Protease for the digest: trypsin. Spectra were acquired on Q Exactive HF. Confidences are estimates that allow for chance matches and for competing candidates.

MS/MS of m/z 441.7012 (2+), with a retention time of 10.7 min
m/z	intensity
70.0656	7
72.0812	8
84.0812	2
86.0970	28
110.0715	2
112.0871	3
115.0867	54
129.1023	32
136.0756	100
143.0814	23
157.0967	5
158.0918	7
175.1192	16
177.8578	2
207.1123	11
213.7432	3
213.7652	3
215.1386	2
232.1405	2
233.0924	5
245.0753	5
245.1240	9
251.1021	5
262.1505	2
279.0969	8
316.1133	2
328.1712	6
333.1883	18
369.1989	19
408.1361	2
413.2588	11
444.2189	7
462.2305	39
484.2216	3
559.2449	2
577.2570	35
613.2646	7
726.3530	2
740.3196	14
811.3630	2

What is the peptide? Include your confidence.
- AAYDEASR: 99%

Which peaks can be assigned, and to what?
- immonium R-NH3, 112.09
- a2, 115.09
- immonium Y, 136.08
- b2, 143.08
- y1-NH3, 158.09
- y1, 175.12
- internal-DE, 245.08
- y2-NH3, 245.12
- internal-YD-CO, 251.10
- y2, 262.15
- internal-YD, 279.10
- internal-DEA, 316.11
- y3, 333.19
- y4-H2O, 444.22
- y4, 462.23
- y5-H2O, 559.24
- y5, 577.26
- y6, 740.32
- y7, 811.36

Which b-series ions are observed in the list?
b2.